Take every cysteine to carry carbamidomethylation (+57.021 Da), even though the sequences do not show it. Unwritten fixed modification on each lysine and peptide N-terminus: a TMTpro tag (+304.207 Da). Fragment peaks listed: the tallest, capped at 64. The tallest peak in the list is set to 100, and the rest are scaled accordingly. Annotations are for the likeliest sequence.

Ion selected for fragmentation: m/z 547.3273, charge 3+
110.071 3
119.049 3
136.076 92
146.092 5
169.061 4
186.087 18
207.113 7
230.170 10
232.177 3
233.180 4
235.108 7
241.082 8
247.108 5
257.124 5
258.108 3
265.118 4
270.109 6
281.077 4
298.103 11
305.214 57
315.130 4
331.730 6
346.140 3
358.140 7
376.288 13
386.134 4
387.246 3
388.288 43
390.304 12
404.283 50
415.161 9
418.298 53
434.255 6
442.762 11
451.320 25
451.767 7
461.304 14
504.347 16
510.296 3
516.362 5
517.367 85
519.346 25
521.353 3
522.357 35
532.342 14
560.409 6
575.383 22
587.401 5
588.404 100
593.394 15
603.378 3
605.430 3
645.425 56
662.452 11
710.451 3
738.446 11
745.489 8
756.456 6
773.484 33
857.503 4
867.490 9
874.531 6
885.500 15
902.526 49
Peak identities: none made
Top candidate: unidentified
Observed mass: 1638.960 Da

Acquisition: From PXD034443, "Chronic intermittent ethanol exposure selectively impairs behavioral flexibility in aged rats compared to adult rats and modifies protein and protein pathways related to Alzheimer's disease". Organism(s): Rattus norvegicus. The sample: material: hippocampus; time: young adult (8 weeks old at start); tmt mix: ethanol gavage and water gavage rats; fraction: 8. Cleavage enzyme: trypsin. MS/MS acquired on Q Exactive HF.